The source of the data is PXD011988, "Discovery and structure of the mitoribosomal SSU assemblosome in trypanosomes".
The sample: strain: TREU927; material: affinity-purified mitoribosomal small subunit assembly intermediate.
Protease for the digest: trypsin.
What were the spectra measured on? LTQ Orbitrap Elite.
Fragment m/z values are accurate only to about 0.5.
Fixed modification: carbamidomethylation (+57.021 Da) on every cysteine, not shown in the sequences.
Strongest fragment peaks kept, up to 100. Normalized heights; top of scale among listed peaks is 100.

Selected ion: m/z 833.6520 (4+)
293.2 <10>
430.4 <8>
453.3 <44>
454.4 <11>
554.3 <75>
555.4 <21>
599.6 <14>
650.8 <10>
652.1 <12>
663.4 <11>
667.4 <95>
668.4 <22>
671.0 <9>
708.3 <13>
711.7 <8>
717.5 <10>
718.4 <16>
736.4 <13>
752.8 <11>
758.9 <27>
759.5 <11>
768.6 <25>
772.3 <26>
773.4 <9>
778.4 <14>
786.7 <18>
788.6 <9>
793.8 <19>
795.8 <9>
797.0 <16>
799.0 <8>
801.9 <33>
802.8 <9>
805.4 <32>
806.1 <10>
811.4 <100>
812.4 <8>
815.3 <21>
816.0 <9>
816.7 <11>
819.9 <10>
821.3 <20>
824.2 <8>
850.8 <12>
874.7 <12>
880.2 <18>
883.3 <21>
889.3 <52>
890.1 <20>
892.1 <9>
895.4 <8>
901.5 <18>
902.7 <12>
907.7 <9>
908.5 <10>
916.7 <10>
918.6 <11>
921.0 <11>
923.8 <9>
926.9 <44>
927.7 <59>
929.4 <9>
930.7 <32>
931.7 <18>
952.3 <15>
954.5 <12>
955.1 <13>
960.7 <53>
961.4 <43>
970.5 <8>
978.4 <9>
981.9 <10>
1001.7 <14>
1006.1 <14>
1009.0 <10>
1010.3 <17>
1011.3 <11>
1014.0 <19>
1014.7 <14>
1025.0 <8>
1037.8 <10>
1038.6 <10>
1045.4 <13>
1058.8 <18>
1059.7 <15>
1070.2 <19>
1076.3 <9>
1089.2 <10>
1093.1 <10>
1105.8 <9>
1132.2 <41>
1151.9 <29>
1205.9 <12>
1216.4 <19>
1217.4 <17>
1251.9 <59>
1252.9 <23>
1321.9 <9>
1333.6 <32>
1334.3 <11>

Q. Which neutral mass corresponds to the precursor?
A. The m/z less the proton mass (1.00728), all multiplied by 4, is 3330.579 Da.

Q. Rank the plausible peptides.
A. YETVEAVPRPVHPDEIEGPWEAYITYDR
Certainty: confident

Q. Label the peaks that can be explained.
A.
ion	m/z
b2	293.2
y3	453.3
y3 isotope	454.4
y4	554.3
y4 isotope	555.4
y5	667.4
y5 isotope	668.4
b21+++	811.4
b23+++ or b8	889.3
y7	901.5
b24+++	926.9
b25+++	960.7
b17++	981.9
b18++	1010.3
b19++	1058.8
b20++	1151.9
b21++ or y9	1216.4
b22++	1251.9
b23++	1333.6

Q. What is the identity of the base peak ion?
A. mz=811.4; ion=b21+++; description=the first 21 residues (YETVEAVPRPVHPDEIEGPWE), charge 3+

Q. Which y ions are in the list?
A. y3, y4, y5 and y7.

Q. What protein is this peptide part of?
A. Large ribosomal subunit protein uL29m (Tb09.160.5240, Q38EM7), residues 303 to 330.

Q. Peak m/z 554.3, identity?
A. The peak at m/z 554.3 is y4: the last 4 residues (TYDR), charge 1+.